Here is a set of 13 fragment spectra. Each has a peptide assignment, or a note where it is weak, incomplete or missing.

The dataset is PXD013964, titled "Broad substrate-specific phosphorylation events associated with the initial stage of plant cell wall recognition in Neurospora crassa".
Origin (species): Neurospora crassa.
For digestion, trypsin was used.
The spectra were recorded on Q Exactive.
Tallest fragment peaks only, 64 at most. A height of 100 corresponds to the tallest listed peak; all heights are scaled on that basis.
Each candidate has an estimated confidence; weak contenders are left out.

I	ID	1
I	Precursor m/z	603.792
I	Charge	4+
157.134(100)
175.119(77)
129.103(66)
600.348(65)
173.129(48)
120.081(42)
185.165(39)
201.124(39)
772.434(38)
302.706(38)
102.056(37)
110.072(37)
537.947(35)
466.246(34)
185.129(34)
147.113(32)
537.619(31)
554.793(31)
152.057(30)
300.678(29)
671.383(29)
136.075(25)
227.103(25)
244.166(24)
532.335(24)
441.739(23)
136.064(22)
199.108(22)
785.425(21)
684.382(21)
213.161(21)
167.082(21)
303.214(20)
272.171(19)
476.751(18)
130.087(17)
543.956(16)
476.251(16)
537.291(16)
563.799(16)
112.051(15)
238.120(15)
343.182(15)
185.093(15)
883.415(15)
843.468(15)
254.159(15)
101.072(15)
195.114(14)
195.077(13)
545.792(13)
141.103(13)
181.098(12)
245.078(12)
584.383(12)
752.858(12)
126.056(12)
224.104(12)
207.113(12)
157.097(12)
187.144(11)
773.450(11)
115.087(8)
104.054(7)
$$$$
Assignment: ALS[Phospho]LASTKGGSSDAENATAPAEKR (unlikely); ALSLAS[Phospho]TKGGSSDAENATAPAEKR (unlikely); ALSLASTKGGSS[Phospho]DAENATAPAEKR (unlikely); ALSLASTKGGS[Phospho]SDAENATAPAEKR (unlikely)
Peak labels, taking the likeliest candidate:
* 102.056 = immonium E
* 157.134 = a2
* 175.119 = y1
* 185.129 = b2
* 300.678 = y5^2
* 303.214 = y2
* 600.348 = y5
* 671.383 = y6
* 772.434 = y7
* 843.468 = y8

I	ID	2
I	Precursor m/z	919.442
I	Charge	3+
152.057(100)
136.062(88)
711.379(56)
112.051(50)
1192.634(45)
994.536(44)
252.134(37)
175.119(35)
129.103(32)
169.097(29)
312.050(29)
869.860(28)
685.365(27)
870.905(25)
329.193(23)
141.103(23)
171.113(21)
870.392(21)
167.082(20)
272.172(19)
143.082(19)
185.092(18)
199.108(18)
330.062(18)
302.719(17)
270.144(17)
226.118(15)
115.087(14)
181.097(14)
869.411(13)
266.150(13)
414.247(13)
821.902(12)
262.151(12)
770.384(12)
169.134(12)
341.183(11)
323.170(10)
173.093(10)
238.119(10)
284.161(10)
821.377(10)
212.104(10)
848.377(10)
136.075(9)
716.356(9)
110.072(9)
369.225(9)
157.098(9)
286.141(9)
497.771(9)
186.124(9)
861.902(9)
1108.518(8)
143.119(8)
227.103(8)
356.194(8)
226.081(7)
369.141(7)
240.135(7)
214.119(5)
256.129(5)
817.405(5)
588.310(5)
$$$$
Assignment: AGTGDSKVTT[Phospho]PEPATAPTPSVPAEAPAR (likely); AGTGDSKVTTPEPAT[Phospho]APTPSVPAEAPAR (unlikely)
Source protein: Exocyst complex component Sec3 (NCU09869, V5IM27)
Location: 355-382
Peak labels, taking the likeliest candidate:
* 175.119 = y1
* 212.104 = b3-H2O
* 356.194 = y7^2
* 414.247 = y4
* 497.771 = y10^2
* 588.310 = y12-NH3^2
* 711.379 = y7
* 716.356 = b8
* 817.405 = b9
* 994.536 = y10
* 1192.634 = y12

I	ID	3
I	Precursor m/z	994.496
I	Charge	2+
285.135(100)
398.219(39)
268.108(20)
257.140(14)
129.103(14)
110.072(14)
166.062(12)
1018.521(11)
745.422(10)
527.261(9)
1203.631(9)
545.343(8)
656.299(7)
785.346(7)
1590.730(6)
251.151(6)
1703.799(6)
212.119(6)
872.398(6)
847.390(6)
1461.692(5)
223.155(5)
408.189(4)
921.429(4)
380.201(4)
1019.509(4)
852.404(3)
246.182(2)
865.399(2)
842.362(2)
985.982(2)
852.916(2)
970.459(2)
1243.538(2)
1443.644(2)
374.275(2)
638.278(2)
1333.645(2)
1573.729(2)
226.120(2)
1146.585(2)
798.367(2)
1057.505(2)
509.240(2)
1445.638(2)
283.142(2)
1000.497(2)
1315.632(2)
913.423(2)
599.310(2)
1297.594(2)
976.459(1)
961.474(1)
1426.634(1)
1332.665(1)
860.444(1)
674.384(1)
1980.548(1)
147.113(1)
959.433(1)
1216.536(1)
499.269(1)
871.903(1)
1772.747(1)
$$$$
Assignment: FHIEEEGKGTDAEGNKVK (probable)
Formula: C85H134N24O31
Monoisotopic mass: 1986.9647 Da
Source protein: Phosphoglycerate kinase (pgk-1, P38667)
Location: 124-141
Residues whose order the peaks leave open: F1-H2, G9-T10, G14-N15
Peak labels:
* 110.072 = immonium H
* 129.103 = y1-H2O
* 147.113 = y1
* 223.155 = internal HI-CO
* 246.182 = y2
* 251.151 = internal HI
* 257.140 = a2
* 285.135 = b2
* 374.275 = y3
* 380.201 = b3-H2O
* 398.219 = b3
* 499.269 = a4
* 527.261 = b4
* 545.343 = y5
* 656.299 = b5
* 674.384 = y6
* 745.422 = y7
* 785.346 = b6
* 842.362 = b7
* 860.444 = y8
* 871.903 = b16^2
* 921.429 = b17^2
* 970.459 = b8
* 985.982 = p-NH3^2
* 1000.497 = y10-H2O
* 1018.521 = y10
* 1203.631 = y12
* 1243.538 = b11
* 1297.594 = b12-NH3
* 1315.632 = y13-NH3
* 1332.665 = y13
* 1426.634 = b13-NH3
* 1443.644 = b13
* 1461.692 = y14
* 1573.729 = y15-NH3
* 1590.730 = y15

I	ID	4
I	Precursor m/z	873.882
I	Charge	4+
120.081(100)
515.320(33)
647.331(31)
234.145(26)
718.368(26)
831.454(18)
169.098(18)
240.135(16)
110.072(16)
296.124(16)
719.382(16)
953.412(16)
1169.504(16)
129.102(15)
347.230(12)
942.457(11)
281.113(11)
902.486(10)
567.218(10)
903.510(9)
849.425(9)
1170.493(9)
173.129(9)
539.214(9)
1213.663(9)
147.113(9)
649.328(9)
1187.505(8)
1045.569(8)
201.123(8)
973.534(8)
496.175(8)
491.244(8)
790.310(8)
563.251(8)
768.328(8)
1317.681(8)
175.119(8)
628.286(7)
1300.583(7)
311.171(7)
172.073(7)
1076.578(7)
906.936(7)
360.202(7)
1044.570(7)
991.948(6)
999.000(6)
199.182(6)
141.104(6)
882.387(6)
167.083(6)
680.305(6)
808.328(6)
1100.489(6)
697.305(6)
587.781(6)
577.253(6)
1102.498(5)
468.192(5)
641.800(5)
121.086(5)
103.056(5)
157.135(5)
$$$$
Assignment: GNDSVSHANAFSLLADAGDHPGS[Phospho]PPS[Phospho]ASASPALSK (unlikely); GNDSVSHANAFSLLADAGDHPGSPPSAS[Phospho]AS[Phospho]PALSK (unlikely); GNDSVSHANAFSLLADAGDHPGSPPS[Phospho]ASAS[Phospho]PALSK (unlikely); GNDSVSHANAFSLLADAGDHPGS[Phospho]PPSASAS[Phospho]PALSK (unlikely)
Peak labels, taking the likeliest candidate:
* 110.072 = immonium H
* 120.081 = immonium F
* 121.086 = immonium F+i
* 129.102 = y1-H2O
* 141.104 = internal PA-CO
* 147.113 = y1
* 169.098 = internal PA
* 172.073 = b2
* 201.123 = y4-NH3^2
* 234.145 = y2
* 347.230 = y3
* 515.320 = y5
* 587.781 = y12-H2O^2
* 641.800 = b13-H2O^2
* 768.328 = b8
* 831.454 = y9
* 882.387 = b9
* 953.412 = b10
* 1100.489 = b11
* 1169.504 = b12-H2O
* 1170.493 = b12-NH3
* 1187.505 = b12
* 1300.583 = b13

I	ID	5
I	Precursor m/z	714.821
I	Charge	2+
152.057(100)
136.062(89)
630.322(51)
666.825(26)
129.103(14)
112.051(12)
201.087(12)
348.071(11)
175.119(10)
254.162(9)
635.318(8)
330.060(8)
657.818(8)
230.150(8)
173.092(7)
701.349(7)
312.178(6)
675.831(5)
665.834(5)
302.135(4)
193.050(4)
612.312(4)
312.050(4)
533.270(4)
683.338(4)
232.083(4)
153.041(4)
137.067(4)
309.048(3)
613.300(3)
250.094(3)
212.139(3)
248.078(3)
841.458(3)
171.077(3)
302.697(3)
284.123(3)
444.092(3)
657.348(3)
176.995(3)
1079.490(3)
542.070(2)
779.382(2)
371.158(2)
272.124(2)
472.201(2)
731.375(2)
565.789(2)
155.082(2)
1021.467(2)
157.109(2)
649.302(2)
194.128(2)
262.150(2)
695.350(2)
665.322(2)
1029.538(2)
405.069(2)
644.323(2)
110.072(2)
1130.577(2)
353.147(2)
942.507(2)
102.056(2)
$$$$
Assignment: AETSTKT[Phospho]PPSSSR (possible); AETST[Phospho]KTPPSSSR (unlikely); AETS[Phospho]TKTPPSSSR (unlikely)
Source protein: Peroxin (pex19, Q1K773)
Location: 131-143
Peak labels, taking the likeliest candidate:
* 102.056 = immonium E
* 157.109 = y1-H2O
* 173.092 = a2
* 175.119 = y1
* 201.087 = b2
* 262.150 = y2
* 272.124 = internal PSS
* 284.123 = b3-H2O
* 302.135 = b3
* 371.158 = b4-H2O
* 472.201 = b5-H2O
* 533.270 = y5
* 565.789 = y11-H3PO4^2
* 612.312 = y6-H2O
* 613.300 = y6-NH3
* 630.322 = y6
* 665.834 = p-H3PO4^2
* 701.349 = b7-H3PO4
* 841.458 = y8-H3PO4
* 942.507 = y9-H3PO4
* 1029.538 = y10-H3PO4
* 1130.577 = y11-H3PO4

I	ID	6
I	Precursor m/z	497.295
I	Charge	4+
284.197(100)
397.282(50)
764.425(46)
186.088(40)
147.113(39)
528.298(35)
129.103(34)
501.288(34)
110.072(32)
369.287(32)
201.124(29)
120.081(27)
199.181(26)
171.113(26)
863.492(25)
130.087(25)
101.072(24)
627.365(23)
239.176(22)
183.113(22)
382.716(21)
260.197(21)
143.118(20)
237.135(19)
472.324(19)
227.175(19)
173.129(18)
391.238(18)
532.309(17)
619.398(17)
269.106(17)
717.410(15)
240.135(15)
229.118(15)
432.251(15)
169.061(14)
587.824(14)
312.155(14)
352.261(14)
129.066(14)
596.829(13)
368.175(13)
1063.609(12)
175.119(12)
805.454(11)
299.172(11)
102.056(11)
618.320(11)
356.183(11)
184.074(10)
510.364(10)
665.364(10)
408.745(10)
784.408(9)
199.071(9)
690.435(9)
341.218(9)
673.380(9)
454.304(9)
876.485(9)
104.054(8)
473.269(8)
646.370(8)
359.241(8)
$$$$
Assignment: LGILIGQVESLVHVHMLK (confident)
Formula: C91H156N24O23S
Monoisotopic mass: 1985.1496 Da
Source protein: 5'-3' exoribonuclease 1 (NCU06678, Q7S7J5)
Location: 847-864
Residues whose order the peaks leave open: L1-G2, G6-Q7, S10-L11
Peak labels:
* 101.072 = immonium Q
* 102.056 = immonium E
* 104.054 = immonium M
* 110.072 = immonium H
* 129.103 = y1-H2O
* 130.087 = y1-NH3
* 143.118 = a2
* 147.113 = y1
* 171.113 = b2
* 173.129 = internal SL-CO
* 183.113 = internal SL-H2O
* 186.088 = internal GQ
* 199.181 = internal IL-CO
* 201.124 = internal SL
* 227.175 = internal IL
* 229.118 = internal VE
* 237.135 = internal VH
* 260.197 = y2
* 269.106 = internal HM
* 284.197 = b3
* 299.172 = internal IGQ
* 368.175 = internal VHM
* 369.287 = a4
* 382.716 = y6^2
* 391.238 = y3
* 397.282 = b4
* 432.251 = y7^2
* 510.364 = b5
* 528.298 = y4
* 532.309 = y9^2
* 587.824 = y10-H2O^2
* 596.829 = y10^2
* 627.365 = y5
* 646.370 = y11^2
* 764.425 = y6
* 863.492 = y7
* 1063.609 = y9

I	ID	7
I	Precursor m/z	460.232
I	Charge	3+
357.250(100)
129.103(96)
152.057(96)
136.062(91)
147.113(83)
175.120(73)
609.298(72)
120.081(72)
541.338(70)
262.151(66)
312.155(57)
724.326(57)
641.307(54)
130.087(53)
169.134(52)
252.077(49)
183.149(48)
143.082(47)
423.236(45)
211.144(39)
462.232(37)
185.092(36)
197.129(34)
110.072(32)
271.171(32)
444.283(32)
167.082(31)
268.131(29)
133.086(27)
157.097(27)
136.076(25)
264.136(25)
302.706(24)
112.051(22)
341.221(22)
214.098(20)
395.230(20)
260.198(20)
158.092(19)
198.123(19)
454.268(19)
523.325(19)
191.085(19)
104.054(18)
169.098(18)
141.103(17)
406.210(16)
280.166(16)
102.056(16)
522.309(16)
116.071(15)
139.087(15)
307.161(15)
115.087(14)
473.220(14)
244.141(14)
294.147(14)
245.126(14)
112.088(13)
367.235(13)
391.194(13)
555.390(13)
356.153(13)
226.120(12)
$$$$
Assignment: SMS[Phospho]KGPAVPSPLK (possible); S[Phospho]MSKGPAVPSPLK (possible)
Source protein: Condensin complex subunit 2 (NCU02828, Q7SCS0)
Location: 11-23
Peak labels, taking the likeliest candidate:
* 104.054 = immonium M
* 129.103 = y1-H2O
* 130.087 = y1-NH3
* 147.113 = y1
* 191.085 = a2
* 226.120 = internal GPA
* 260.198 = y2
* 271.171 = y5^2
* 357.250 = y3
* 395.230 = internal PSPL
* 444.283 = y4
* 473.220 = b5-H3PO4
* 523.325 = y5-H2O
* 541.338 = y5
* 641.307 = b7-H3PO4

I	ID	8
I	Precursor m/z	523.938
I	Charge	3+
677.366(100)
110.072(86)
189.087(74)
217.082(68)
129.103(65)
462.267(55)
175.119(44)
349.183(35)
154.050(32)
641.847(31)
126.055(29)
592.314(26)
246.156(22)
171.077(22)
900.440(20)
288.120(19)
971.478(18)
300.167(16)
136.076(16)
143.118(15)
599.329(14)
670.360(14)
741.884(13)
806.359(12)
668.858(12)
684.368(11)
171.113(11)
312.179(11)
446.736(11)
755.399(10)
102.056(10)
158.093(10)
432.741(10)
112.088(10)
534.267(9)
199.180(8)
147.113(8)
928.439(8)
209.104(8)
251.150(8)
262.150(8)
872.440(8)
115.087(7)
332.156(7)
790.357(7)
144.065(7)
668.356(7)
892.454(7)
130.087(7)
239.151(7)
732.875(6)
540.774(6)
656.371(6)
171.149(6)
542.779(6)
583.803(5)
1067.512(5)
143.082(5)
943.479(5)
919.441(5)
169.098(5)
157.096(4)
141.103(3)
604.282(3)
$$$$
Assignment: SEAVVREEAHLSSR (confident)
Formula: C64H108N22O24
Monoisotopic mass: 1568.7907 Da
Source protein: Large ribosomal subunit protein uL22 (rpl-17, Q9HE25)
Location: 160-173
Residues whose order the peaks leave open: none
Peak labels:
* 102.056 = immonium E
* 110.072 = immonium H
* 112.088 = immonium R-NH3
* 143.118 = internal AV-CO
* 158.093 = y1-NH3
* 171.113 = internal AV
* 175.119 = y1
* 189.087 = a2
* 209.104 = internal AH
* 217.082 = b2
* 251.150 = internal HL
* 262.150 = y2
* 288.120 = b3
* 300.167 = y5^2
* 332.156 = y3-NH3
* 349.183 = y3
* 462.267 = y4
* 534.267 = y9-NH3^2
* 542.779 = y9^2
* 583.803 = y10-NH3^2
* 592.314 = y10^2
* 599.329 = y5
* 641.847 = y11^2
* 668.356 = y12-H2O^2
* 668.858 = y12-NH3^2
* 670.360 = y6
* 677.366 = y12^2
* 732.875 = y13-H2O^2
* 741.884 = y13^2
* 900.440 = b8
* 928.439 = y8
* 943.479 = a9
* 971.478 = b9
* 1067.512 = y9-NH3

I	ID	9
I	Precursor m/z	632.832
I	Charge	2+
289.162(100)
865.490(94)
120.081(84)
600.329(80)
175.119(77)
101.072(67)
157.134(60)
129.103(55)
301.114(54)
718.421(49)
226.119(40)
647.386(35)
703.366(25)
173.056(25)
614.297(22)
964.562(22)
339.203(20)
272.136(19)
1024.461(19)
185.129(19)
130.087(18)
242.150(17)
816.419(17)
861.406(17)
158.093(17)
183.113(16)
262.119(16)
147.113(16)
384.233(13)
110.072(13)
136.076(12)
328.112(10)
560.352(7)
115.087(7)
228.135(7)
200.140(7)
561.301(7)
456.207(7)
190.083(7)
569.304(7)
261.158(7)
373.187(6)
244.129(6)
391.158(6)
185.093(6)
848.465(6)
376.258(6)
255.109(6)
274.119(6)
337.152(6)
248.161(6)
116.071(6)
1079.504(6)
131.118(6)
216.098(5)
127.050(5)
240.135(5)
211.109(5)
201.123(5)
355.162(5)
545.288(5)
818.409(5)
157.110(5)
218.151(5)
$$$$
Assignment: GDQVFASSAVKR (confident)
Formula: C54H89N17O18
Monoisotopic mass: 1263.6571 Da
Source protein: Plasma membrane ATPase (pma-1, P07038)
Location: 242-253
Residues whose order the peaks leave open: G1-D2, S8-K11
Peak labels:
* 101.072 = immonium Q
* 120.081 = immonium F
* 157.110 = y1-H2O
* 158.093 = y1-NH3
* 173.056 = b2
* 175.119 = y1
* 301.114 = b3
* 560.352 = y5
* 647.386 = y6
* 718.421 = y7
* 848.465 = y8-NH3
* 865.490 = y8
* 964.562 = y9

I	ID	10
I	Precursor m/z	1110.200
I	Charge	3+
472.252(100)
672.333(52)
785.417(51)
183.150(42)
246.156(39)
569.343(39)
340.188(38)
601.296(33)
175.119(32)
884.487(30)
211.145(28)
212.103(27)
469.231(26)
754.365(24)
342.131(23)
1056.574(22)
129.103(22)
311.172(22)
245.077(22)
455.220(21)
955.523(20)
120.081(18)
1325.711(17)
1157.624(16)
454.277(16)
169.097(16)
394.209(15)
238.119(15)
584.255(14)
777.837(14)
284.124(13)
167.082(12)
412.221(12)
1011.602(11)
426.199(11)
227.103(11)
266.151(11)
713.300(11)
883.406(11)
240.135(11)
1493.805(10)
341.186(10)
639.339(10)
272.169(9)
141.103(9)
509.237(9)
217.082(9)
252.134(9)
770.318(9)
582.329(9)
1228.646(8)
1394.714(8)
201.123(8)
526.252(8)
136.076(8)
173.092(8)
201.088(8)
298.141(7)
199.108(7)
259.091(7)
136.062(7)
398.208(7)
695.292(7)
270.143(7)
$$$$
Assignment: DEPIEEGIDPNVTVASAVS[Phospho]PATTAVIAEPEAR (probable)
Formula: C139H227N36O56P
Monoisotopic mass: 3327.5759 Da
Source protein: Structural maintenance of chromosomes protein 4 (NCU09063, Q7S1T6)
Location: 136-167
Residues whose order the peaks leave open: D1-E2, D9-S19, P29-E30
Peak labels:
* 141.103 = internal PA-CO
* 169.097 = internal PA
* 173.092 = internal AT
* 175.119 = y1
* 183.150 = internal PI-CO
* 199.108 = internal EP-CO
* 201.088 = internal AE
* 201.123 = internal VT
* 211.145 = internal PI
* 212.103 = internal PN
* 217.082 = a2
* 227.103 = internal EP
* 245.077 = b2
* 246.156 = y2
* 252.134 = internal PAT-H2O
* 259.091 = internal EE
* 270.143 = internal PAT
* 298.141 = internal AEP
* 311.172 = internal PNV
* 340.188 = internal EPI
* 342.131 = b3
* 412.221 = internal PNVT
* 426.199 = internal DPNV
* 455.220 = b4
* 469.231 = internal EPIE
* 472.252 = y4
* 526.252 = internal PIEEG
* 582.329 = internal PNVTVA
* 584.255 = b5
* 601.296 = y5
* 639.339 = internal PIEEGI
* 672.333 = y6
* 695.292 = b6-H2O
* 713.300 = b6
* 770.318 = b7
* 785.417 = y7
* 883.406 = b8
* 884.487 = y8
* 955.523 = y9
* 1056.574 = y10
* 1157.624 = y11
* 1228.646 = y12
* 1325.711 = y13
* 1493.805 = y15-H3PO4

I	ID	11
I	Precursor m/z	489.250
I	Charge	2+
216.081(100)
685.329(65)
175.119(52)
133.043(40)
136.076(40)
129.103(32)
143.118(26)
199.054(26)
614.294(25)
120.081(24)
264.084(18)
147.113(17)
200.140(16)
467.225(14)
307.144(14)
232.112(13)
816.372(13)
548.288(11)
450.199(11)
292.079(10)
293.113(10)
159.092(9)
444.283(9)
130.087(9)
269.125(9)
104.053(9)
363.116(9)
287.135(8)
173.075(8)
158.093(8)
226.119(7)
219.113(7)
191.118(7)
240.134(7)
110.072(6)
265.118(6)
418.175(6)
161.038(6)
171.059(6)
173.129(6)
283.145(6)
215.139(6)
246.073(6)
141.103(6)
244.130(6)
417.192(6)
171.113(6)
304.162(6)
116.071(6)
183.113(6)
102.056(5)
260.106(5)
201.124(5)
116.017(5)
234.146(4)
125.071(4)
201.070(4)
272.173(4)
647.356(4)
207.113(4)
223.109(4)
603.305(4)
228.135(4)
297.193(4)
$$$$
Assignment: GLC[Carbamidomethyl]VLQC[Carbamidomethyl]K (probable)
Formula: C40H72N12O12S2
Monoisotopic mass: 976.4834 Da
Source protein: ethanolamine-phosphate cytidylyltransferase (NCU04289, Q1K782)
Location: 326-333
Residues whose order the peaks leave open: G1-L2, L5-Q6
Peak labels:
* 129.103 = y1-H2O
* 130.087 = y1-NH3
* 133.043 = immonium C(cam)
* 143.118 = a2
* 147.113 = y1
* 171.113 = b2
* 307.144 = y2
* 417.192 = y3-H2O
* 418.175 = y3-NH3
* 548.288 = y4
* 647.356 = y5

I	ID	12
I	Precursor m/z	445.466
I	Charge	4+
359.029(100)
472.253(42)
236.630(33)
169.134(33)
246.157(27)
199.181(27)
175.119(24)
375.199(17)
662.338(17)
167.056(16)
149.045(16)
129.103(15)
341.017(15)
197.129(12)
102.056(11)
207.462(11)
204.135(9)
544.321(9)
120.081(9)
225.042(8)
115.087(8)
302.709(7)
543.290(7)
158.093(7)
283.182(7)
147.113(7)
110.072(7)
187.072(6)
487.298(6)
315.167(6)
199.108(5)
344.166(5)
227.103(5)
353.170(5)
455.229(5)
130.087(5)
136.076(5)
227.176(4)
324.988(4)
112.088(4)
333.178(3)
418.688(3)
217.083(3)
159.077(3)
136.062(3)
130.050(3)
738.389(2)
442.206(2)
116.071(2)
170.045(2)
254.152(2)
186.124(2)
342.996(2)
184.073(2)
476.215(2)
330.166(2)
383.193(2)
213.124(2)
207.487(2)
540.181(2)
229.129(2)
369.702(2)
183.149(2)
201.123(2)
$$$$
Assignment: T[Phospho]RSDSKVPVGEAPEAR (possible); TRS[Phospho]DSKVPVGEAPEAR (unlikely)
Source protein: Cell wall biogenesis protein phosphatase Ssd1 (gul-1, Q1K842)
Location: 1295-1310
Peak labels, taking the likeliest candidate:
* 102.056 = immonium E
* 112.088 = immonium R-NH3
* 158.093 = y1-NH3
* 175.119 = y1
* 229.129 = y2-NH3
* 236.630 = y4^2
* 246.157 = y2
* 254.152 = internal PVG
* 375.199 = y3
* 383.193 = internal PVGE
* 418.688 = b7-H2O^2
* 442.206 = b4-H3PO4
* 455.229 = y4-NH3
* 472.253 = y4
* 476.215 = b8^2
* 540.181 = b4
* 543.290 = y5

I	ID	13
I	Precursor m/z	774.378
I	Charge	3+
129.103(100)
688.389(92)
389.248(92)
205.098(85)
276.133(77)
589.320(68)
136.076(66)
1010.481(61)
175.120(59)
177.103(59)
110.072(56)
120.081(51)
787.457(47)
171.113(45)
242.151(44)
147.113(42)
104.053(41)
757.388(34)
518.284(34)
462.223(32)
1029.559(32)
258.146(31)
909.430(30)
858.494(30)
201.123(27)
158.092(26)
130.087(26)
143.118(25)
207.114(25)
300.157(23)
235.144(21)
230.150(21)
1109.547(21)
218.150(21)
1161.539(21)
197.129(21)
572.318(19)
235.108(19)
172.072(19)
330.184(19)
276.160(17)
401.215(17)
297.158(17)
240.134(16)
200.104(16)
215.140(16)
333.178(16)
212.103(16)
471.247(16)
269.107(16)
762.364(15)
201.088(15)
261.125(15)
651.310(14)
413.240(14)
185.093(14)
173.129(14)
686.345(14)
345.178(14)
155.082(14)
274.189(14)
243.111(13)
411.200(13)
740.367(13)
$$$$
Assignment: TKDLGGNATTSDMGNAVVAELEK (confident)
Formula: C95H161N27O38S
Monoisotopic mass: 2320.1217 Da
Source protein: 3-isopropylmalate dehydrogenase (leu-1, P34738)
Location: 342-364
Residues whose order the peaks leave open: T1-K2, L4-G5, G6-N7, T9-D12, G14-N15, E20-E22
Peak labels:
* 104.053 = immonium M
* 129.103 = y1-H2O
* 130.087 = y1-NH3
* 147.113 = y1
* 230.150 = b2
* 243.111 = internal GNA
* 258.146 = b5^2
* 300.157 = internal VAE
* 345.178 = b3
* 413.240 = internal VAEL
* 518.284 = y4
* 589.320 = y5
* 686.345 = b7
* 688.389 = y6
* 757.388 = b8
* 787.457 = y7
* 858.494 = y8
* 1029.559 = y10
* 1161.539 = b12